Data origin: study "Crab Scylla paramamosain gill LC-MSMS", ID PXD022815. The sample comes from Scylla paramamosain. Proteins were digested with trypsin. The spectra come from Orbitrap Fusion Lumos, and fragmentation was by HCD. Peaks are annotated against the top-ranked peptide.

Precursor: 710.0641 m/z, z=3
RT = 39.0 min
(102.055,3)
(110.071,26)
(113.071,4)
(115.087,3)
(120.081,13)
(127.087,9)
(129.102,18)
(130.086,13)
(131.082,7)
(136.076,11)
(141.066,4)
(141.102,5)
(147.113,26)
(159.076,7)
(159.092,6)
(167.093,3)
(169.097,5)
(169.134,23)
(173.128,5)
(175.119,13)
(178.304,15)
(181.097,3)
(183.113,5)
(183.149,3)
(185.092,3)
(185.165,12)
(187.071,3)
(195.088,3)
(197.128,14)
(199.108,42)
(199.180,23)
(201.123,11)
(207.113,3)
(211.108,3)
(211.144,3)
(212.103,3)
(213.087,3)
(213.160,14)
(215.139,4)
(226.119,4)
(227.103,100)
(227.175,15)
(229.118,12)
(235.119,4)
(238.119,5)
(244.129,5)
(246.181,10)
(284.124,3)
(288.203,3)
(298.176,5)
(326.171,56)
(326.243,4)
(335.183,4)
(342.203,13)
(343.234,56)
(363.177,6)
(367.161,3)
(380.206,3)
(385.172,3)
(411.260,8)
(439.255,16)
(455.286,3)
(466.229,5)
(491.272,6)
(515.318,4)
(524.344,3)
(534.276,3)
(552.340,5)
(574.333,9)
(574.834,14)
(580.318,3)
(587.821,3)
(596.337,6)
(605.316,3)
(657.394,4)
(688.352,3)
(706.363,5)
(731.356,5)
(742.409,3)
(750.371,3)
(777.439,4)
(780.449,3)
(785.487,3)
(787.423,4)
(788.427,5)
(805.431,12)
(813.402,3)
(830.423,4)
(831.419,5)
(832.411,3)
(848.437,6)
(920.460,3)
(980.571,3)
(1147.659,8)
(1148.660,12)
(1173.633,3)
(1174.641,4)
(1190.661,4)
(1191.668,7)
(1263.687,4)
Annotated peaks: none
Match: no confident match
Measured neutral mass: 2127.170 Da